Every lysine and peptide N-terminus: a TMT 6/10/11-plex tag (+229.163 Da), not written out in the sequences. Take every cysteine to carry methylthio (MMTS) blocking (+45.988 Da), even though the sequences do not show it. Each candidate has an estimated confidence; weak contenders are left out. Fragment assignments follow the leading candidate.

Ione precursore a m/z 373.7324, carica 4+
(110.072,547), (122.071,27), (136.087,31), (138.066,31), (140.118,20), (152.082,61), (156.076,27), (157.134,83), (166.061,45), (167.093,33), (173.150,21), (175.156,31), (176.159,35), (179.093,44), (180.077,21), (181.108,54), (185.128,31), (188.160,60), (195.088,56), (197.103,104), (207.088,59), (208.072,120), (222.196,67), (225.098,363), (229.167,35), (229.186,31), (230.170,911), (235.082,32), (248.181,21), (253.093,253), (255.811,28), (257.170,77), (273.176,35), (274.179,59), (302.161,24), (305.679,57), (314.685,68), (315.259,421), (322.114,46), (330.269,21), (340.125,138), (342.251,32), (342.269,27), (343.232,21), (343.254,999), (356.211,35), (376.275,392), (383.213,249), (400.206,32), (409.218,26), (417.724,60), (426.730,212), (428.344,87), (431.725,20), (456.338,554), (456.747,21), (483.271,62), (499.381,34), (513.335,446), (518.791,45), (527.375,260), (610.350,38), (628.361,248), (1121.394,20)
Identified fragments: immonium H 110.072 | int. LA-CO 157.134 | int. LA 185.128 | int. SH-CO 197.103 | int. SH-H2O 207.088 | int. SH 225.098 | tag ion 230.170 | int. HD 253.093 | y4³⁺ 255.811 | y2²⁺ 257.170 | y3-H2O²⁺ 305.679 | y3²⁺ 314.685 | a1 315.259 | int. SHD-H2O 322.114 | int. SHD 340.125 | b1 343.254 | y1 376.275 | y4²⁺ 383.213 | int. ALSH 409.218 | y5-H2O²⁺ 417.724 | y5²⁺ 426.730 | a2 428.344 | b2 456.338 | y6²⁺ 483.271 | a3 499.381 | y2 513.335 | y7²⁺ 518.791 | b3 527.375 | y3-H2O 610.350 | y3 628.361
Matches:
#1 LLALSHDHK 99%
Modified residues: only the fixed ones | Elemental formula: C62[13C]8H116N16[15N]2O17 | Mass error: +2.0 ppm | Bonds covered: 8 of 8 | Protein: Myomesin-1 (MYOM1, A0A5F9DAG5) | Species: Oryctolagus cuniculus | Neutral mass: 1490.900 Da

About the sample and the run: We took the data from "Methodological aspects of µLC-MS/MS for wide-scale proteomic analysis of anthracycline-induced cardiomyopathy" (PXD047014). The sample is from Oryctolagus cuniculus. Sample details: strain: New Zealand White; material: left ventricular myocardium; tmt channels: daunorubicin-treated and saline control, 3 animals each. Proteolytic enzyme: trypsin. MS instrument: Q Exactive | fragmentation: HCD.